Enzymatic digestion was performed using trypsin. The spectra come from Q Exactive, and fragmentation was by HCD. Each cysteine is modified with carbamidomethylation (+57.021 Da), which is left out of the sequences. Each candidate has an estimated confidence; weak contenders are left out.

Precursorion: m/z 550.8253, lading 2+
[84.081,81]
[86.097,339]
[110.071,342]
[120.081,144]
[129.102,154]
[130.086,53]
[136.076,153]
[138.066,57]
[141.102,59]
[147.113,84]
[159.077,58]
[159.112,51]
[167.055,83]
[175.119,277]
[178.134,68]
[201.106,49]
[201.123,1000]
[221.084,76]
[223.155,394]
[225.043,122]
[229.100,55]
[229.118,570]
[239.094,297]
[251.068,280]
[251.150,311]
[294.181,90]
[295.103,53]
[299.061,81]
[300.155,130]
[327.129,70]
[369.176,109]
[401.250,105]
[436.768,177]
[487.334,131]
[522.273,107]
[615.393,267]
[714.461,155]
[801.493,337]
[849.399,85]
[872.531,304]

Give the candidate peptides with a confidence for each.
DLASVQALKR
Est. probability: 0.99

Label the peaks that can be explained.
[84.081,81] Imm-K-NH3
[86.097,339] Imm-L/I
[110.071,342] n/a
[120.081,144] n/a
[129.102,154] n/a
[130.086,53] n/a
[136.076,153] n/a
[138.066,57] n/a
[141.102,59] n/a
[147.113,84] n/a
[159.077,58] int AS
[159.112,51] n/a
[167.055,83] n/a
[175.119,277] y1+
[178.134,68] n/a
[201.106,49] n/a
[201.123,1000] a2+
[221.084,76] n/a
[223.155,394] n/a
[225.043,122] n/a
[229.100,55] n/a
[229.118,570] b2+
[239.094,297] n/a
[251.068,280] n/a
[251.150,311] n/a
[294.181,90] n/a
[295.103,53] n/a
[299.061,81] n/a
[300.155,130] b3+
[327.129,70] n/a
[369.176,109] b4-H2O+
[401.250,105] y7++
[436.768,177] y8++
[487.334,131] y4+
[522.273,107] n/a
[615.393,267] y5+
[714.461,155] y6+
[801.493,337] y7+
[849.399,85] n/a
[872.531,304] y8+

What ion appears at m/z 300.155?
The m/z 300.155 peak is b3+, meaning the first 3 residues (DLA), charge 1+.

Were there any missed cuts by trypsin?
The sequence shows 1: after K9.

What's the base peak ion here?
Identity of m/z 201.123: a2+ - the first 2 residues (DL), charge 1+, minus CO.